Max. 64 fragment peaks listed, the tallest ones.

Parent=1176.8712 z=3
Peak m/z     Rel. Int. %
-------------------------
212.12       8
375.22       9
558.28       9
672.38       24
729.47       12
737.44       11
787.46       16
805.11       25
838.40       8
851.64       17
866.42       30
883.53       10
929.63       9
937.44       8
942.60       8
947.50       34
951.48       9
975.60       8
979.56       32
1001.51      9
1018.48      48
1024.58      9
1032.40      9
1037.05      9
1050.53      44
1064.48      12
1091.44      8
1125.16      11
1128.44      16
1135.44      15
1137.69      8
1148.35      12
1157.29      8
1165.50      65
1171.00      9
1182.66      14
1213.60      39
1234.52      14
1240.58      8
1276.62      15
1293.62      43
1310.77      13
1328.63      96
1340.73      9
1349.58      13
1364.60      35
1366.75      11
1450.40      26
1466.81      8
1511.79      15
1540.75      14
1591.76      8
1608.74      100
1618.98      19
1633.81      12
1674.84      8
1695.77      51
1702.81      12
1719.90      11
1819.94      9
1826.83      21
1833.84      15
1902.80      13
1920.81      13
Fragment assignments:
ion	m/z
y5	558.28
y6	672.38
y7	787.46
y8	947.50
y9	1018.48
y10	1165.50
y11	1293.62
y12	1364.60
y13	1511.79
y14	1608.74
y14 2+	805.11
y15	1695.77
y16	1826.83
b7	737.44
b8	866.42
b9	979.56
b10	1050.53
b11	1213.60
b12	1328.63
b15	1702.81
b16	1833.84
b17	1920.81
b21 2+	1182.66
y11-NH3	1276.62
y14-NH3	1591.76
b17-H2O	1902.80
a8	838.40
a9	951.48
a15	1674.84
prec-H2O 3+	1171.00
Candidate: SIAEQAHELAYDPNYMSPFAQFAC(cam)DNGLNVR (prob. 0.99)
Modified residues: carbamidomethylation on C24 | Monoisotopic mass: 3527.5874 Da | Precursor error: +1.2 ppm | From protein: Protein phosphatase (PPTC7, A0A6J0UDU9) | Species: Pogona vitticeps | Precursor neutral mass: 3527.592 Da | Order not fixed by the main ion series: S1-H7, P13-Y15, G27-R31

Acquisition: Sample species: Pogona vitticeps. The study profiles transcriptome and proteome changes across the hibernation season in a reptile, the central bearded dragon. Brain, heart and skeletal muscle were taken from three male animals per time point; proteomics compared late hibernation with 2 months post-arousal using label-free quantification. Digestion of the proteins employed trypsin. The instrument in this experiment was Orbitrap Fusion Lumos. Fragments were measured at unit resolution, so match them within 0.5 m/z.